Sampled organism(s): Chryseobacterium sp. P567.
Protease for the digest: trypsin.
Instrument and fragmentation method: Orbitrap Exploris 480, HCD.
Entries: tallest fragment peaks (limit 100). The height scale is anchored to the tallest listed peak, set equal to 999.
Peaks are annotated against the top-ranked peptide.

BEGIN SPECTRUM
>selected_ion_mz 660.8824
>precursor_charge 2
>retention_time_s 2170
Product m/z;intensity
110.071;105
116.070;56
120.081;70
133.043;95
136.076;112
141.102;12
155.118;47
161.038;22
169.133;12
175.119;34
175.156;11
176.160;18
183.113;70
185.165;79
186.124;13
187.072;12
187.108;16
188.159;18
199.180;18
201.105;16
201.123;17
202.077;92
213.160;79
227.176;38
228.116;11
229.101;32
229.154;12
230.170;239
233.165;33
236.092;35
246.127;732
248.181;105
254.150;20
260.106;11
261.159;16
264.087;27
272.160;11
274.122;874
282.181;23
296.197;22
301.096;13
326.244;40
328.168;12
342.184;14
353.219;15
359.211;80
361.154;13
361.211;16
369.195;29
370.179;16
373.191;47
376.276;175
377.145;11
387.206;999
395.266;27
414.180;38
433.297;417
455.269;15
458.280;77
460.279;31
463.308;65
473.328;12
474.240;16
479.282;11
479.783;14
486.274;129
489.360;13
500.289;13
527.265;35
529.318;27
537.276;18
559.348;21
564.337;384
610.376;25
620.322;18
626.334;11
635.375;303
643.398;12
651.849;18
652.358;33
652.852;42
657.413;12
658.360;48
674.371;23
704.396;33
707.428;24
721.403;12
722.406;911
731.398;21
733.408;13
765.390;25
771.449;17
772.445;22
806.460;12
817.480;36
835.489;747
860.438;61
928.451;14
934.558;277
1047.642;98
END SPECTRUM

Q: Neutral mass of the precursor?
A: 1319.750 Da. Working: subtract the proton mass 1.00728 from the m/z, then multiply by 2.

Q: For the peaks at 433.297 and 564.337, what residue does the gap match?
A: The two peaks differ by 131.040; this matches methionine (M), residue mass 131.040.

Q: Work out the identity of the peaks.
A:
376.276 y1
433.297 y2
564.337 y3
635.375 y4
722.406 y5
835.489 y6
934.558 y7
1047.642 y8
274.122 b2
387.206 b3
486.274 b4
704.396 y5-H2O
817.480 y6-H2O
369.195 b3-H2O
133.043 a1
246.127 a2
359.211 a3
458.280 a4
183.113 internal IS-H2O
185.165 internal LV-CO
199.180 internal LL-CO
201.123 internal IS
213.160 internal LV
227.176 internal LL
254.150 internal ISA-H2O
260.106 internal AMG
272.160 internal ISA
326.244 internal LLV
230.170 intact tag

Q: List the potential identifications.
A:
- C[Carbamidomethyl]LLVISAMGK[TMT6plex]	99%

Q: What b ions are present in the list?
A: b2, b3 and b4.

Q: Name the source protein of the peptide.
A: Aspartokinase (EG352_09355, A0A1Z3W3C3, Chryseobacterium indologenes), residues 32 to 41; number of other genes with the same peptide: 4.